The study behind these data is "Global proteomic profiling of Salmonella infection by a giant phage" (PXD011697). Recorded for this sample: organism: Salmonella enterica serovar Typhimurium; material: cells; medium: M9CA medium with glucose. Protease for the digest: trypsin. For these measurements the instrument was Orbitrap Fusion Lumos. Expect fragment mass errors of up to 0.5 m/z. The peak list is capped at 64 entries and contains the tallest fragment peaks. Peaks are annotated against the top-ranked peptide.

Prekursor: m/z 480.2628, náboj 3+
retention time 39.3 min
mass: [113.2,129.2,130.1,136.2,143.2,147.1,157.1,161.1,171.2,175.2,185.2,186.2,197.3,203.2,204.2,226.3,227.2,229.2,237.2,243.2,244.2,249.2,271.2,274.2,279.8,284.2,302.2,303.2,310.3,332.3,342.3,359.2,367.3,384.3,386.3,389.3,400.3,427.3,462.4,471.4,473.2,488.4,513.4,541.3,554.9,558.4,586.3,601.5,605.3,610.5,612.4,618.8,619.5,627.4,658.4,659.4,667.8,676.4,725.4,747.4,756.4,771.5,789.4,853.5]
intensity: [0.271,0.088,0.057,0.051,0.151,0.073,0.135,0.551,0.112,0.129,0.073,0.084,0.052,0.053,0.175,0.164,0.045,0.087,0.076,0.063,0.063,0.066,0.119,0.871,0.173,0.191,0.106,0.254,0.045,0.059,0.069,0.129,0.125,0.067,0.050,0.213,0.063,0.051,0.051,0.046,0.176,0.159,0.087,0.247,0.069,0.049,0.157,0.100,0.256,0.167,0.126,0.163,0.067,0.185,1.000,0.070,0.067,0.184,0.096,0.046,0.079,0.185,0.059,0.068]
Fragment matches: 147.1 y1; 400.3 y3; 513.4 y4; 627.4 y5; 756.4 y6; 853.5 y7; 427.3 y7²⁺; 618.8 y10²⁺; 676.4 y11²⁺; 203.2 b2; 473.2 b4; 237.2 b4²⁺; 586.3 b5; 342.3 b6²⁺; 129.2 y1-H2O; 226.3 y2-H2O; 175.2 a2
Putative peptide: SDNRLPENLRPK
Conf.: 99%
Not ruled out: none close
PTMs: none | Elemental formula: C60H103N21O20 | Backbone bonds with an ion: 9 of 11 | Precursor neutral mass: 1437.767 Da